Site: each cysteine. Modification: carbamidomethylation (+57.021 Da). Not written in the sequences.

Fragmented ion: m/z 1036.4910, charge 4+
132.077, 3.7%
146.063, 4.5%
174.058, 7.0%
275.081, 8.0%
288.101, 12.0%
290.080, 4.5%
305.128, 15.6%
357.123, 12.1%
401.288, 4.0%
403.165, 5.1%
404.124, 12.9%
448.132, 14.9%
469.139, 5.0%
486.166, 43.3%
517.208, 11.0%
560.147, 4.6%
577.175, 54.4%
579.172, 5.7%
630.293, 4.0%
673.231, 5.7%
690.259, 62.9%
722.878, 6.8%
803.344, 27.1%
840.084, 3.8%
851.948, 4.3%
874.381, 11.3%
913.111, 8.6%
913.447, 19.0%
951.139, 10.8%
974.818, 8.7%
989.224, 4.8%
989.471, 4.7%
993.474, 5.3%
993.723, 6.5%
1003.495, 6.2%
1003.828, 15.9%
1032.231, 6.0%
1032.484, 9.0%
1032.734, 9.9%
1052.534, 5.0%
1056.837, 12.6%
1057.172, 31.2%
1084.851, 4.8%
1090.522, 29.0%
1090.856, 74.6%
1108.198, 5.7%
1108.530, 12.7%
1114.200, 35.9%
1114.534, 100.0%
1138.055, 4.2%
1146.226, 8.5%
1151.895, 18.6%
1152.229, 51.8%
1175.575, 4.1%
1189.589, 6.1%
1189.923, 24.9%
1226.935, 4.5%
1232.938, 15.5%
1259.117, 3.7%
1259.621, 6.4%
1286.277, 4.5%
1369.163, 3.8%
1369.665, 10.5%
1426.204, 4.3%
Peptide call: [+42.0106]-MNCELLATCSALGYLEGDTYHKEPDCLESVKDLIR
Confidence: probable, 90%
Other contenders: none in contention
Elemental formula: C176H280N46O61S4 | Error: +5.9 ppm | Share of listed intensity explained: 77% | Backbone bonds with an ion: 14 of 34 | Protein match: Protein timeless homolog (TIMELESS, Q9UNS1) | Taxon: Homo sapiens | Precursor neutral mass: 4141.935 Da
Interpreted peaks: 146.063 (a1), 174.058 (b1), 288.101 (b2), 401.288 (y3), 403.165 (internal CEL), 404.124 (internal NCE), 448.132 (b3), 517.208 (internal NCEL), 560.147 (b4-17), 577.175 (b4), 673.231 (b5-17), 690.259 (b5), 722.878 (y12^2), 803.344 (b6), 874.381 (b7), 913.111 (y23^3), 913.447 (y23^3 iso1), 1003.495 (y26^3), 1003.828 (y26^3 iso1), 1032.231 (p-17^4), 1032.484 (p-17^4 iso1), 1032.734 (p-17^4 iso2), 1056.837 (y27^3), 1057.172 (y27^3 iso1), 1090.522 (y28^3), 1090.856 (y28^3 iso1), 1114.200 (y29^3), 1114.534 (y29^3 iso1), 1138.055 (y19^2), 1151.895 (y30^3), 1152.229 (y30^3 iso1), 1189.589 (y31^3), 1189.923 (y31^3 iso1), 1259.117 (y21^2), 1259.621 (y21^2 iso1), 1369.163 (y23^2), 1369.665 (y23^2 iso1)

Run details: The sample was prepared from Homo sapiens. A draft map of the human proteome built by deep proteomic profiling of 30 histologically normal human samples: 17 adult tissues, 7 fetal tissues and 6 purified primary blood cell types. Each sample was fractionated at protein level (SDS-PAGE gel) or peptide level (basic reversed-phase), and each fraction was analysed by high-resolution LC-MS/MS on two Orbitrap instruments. Frag. method: HCD.